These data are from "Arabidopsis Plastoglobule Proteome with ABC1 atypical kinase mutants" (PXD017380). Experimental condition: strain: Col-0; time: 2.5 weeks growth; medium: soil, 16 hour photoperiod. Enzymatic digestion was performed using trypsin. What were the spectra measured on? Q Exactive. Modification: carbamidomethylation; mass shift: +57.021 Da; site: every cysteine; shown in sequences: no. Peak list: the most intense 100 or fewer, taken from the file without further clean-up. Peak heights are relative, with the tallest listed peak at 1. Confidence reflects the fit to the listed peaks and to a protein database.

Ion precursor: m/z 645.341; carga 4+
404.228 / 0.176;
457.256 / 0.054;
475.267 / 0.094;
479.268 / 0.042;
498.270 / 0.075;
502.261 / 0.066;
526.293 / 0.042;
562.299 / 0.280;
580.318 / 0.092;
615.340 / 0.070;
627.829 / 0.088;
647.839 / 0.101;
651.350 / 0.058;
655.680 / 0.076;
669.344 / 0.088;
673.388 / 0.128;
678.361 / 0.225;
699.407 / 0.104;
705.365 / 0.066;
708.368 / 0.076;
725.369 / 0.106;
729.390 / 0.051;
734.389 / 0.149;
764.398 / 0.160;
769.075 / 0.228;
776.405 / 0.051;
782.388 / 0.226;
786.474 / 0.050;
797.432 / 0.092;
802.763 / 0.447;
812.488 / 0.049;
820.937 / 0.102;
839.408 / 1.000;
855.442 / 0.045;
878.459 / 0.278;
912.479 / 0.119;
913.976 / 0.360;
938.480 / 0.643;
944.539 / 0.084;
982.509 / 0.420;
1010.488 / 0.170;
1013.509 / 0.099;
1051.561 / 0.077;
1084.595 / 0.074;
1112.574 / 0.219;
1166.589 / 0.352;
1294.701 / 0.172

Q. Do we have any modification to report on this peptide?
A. No, none to report.

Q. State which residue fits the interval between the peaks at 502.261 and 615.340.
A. That is a gap of 113.079, so it matches leucine or isoleucine (L/I) (residue mass 113.084).

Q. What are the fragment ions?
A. 404.228: y3 +WAK | 475.267: y4 +A | 562.299: y5 +S | 725.369: y6 +Y | 782.388: y7 +G | 839.408: y8 +G | 938.480: y9 +V | 1051.561: y10 +I | 526.293: y10^2+ | 1166.589: y11 +D | 1294.701: y12 +K | 647.839: y12^2+ | 776.405: y15^2+ +TGV | 878.459: y17^2+ +GF | 913.976: y18^2+ +A | 982.509: y19^2+ +H | 769.075: y22^3+ +DLL | 802.763: y23^3+ +T | 502.261: b5 | 615.340: b6 +L | 764.398: b15^2+ | 820.937: b16^2+ +I | 457.256: y4-H2O | 734.389: b7-H2O

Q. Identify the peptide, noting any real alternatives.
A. ATTDLLHAGFTGVKDIVGGYSAWAK (confidence 99%)

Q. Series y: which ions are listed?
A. y3, y4, y5, y6, y7, y8, y9, y10, y11, y12, y15, y17, y18, y19, y22 and y23.